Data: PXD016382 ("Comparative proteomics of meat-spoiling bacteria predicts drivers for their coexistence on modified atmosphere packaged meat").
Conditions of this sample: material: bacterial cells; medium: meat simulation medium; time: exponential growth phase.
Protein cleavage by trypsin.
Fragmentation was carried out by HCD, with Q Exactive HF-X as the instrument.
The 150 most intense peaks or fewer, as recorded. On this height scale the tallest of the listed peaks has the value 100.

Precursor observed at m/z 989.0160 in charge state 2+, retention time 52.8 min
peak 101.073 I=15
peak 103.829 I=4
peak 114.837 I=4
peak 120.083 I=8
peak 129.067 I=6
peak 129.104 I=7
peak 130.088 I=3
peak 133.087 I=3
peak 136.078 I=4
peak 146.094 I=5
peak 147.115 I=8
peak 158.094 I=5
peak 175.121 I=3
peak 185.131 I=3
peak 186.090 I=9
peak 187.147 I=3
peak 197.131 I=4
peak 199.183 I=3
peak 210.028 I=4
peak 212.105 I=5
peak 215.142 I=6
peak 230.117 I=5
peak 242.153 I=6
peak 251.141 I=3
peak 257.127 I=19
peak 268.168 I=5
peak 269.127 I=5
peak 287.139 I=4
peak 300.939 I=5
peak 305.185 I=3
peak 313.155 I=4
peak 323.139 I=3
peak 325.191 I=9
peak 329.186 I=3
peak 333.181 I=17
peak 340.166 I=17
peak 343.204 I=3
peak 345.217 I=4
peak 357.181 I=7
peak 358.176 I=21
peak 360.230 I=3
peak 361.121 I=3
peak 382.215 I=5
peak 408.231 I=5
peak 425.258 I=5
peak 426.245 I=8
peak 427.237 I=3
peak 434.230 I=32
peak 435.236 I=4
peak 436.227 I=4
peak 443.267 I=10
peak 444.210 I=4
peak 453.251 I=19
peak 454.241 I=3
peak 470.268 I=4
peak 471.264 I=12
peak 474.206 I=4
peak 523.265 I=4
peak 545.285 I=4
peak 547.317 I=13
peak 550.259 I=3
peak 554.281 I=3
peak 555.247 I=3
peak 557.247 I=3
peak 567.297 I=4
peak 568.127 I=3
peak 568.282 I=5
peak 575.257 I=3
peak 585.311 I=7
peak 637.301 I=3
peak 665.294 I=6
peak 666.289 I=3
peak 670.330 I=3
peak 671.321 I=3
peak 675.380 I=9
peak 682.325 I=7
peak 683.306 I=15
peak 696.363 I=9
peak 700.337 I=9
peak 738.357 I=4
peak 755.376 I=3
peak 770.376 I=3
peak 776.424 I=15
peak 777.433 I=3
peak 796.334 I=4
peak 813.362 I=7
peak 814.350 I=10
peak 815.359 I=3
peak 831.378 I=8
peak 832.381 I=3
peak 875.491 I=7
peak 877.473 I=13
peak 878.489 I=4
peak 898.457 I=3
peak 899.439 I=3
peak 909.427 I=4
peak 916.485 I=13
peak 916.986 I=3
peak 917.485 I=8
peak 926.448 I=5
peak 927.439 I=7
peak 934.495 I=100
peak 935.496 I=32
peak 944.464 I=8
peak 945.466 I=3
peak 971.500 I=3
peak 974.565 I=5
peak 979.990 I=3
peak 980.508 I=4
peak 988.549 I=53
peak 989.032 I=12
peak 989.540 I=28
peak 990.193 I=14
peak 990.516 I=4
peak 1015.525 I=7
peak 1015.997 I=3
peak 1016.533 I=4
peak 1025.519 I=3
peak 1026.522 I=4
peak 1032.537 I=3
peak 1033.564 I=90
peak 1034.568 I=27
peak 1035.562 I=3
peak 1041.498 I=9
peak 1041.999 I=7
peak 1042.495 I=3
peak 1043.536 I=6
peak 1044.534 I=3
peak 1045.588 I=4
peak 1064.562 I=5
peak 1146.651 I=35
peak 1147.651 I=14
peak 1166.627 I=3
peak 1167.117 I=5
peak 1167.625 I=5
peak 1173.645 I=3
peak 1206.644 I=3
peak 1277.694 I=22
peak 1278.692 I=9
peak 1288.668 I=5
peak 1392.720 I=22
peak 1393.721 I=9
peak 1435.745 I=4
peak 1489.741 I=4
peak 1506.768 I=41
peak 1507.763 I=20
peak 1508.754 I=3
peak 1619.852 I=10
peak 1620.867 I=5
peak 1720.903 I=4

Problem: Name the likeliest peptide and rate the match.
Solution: AGQTLNDMIVGTTQITGEK (prob. 0.99)

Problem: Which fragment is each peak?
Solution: 147.115 -> y1 | 333.181 -> y3 | 434.230 -> y4 | 547.317 -> y5 | 675.380 -> y6 | 776.424 -> y7 | 877.473 -> y8 | 934.495 -> y9 | 1033.564 -> y10 | 1146.651 -> y11 | 1277.694 -> y12 | 1392.720 -> y13 | 1506.768 -> y14 | 1619.852 -> y15 | 1720.903 -> y16 | 129.067 -> b2 | 257.127 -> b3 | 358.176 -> b4 | 471.264 -> b5 | 585.311 -> b6 | 700.337 -> b7 | 831.378 -> b8 | 944.464 -> b9 | 1043.536 -> b10 | 129.104 -> y1-H2O | 130.088 -> y1-NH3 | 916.485 -> y9-H2O | 1489.741 -> y14-NH3 | 340.166 -> b4-H2O | 453.251 -> b5-H2O | 567.297 -> b6-H2O | 568.282 -> b6-NH3 | 682.325 -> b7-H2O | 683.306 -> b7-NH3 | 813.362 -> b8-H2O | 814.350 -> b8-NH3 | 926.448 -> b9-H2O | 927.439 -> b9-NH3 | 1025.519 -> b10-H2O | 101.073 -> a2 | 443.267 -> a5 | 980.508 -> prec-NH3++ | 158.094 -> internal-GQ-CO | 186.090 -> internal-GQ | 187.147 -> internal-TL-CO | 197.131 -> internal-TL-H2O | 212.105 -> internal-QT-H2O | 215.142 -> internal-TL | 230.117 -> internal-QT | 242.153 -> internal-QI | 269.127 -> internal-GQT-H2O | 287.139 -> internal-GQT | 325.191 -> internal-QTL-H2O | 329.186 -> internal-TLN | 343.204 -> internal-QTL | 361.121 -> internal-NDM | 474.206 -> internal-LNDM | 435.236 -> y4 M+1 | 777.433 -> y7 M+1 | 815.359 -> b8-NH3 M+1 | 832.381 -> b8 M+1 | 917.485 -> y9-H2O M+1 | 935.496 -> y9 M+1 | 945.466 -> b9 M+1 | 1034.568 -> y10 M+1 | 1035.562 -> y10 M+2 | 1044.534 -> b10 M+1 | 1147.651 -> y11 M+1 | 1278.692 -> y12 M+1 | 1393.721 -> y13 M+1 | 1507.763 -> y14 M+1 | 1508.754 -> y14 M+2 | 1620.867 -> y15 M+1

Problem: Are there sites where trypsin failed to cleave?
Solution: None.

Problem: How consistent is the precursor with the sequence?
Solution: Error +14.7 ppm vs. calculated m/z 989.0015.

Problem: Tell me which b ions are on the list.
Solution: b2, b3, b4, b5, b6, b7, b8, b9 and b10.

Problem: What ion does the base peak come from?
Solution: What appears at m/z 934.495 is y9, namely the last 9 residues (GTTQITGEK), charge 1+.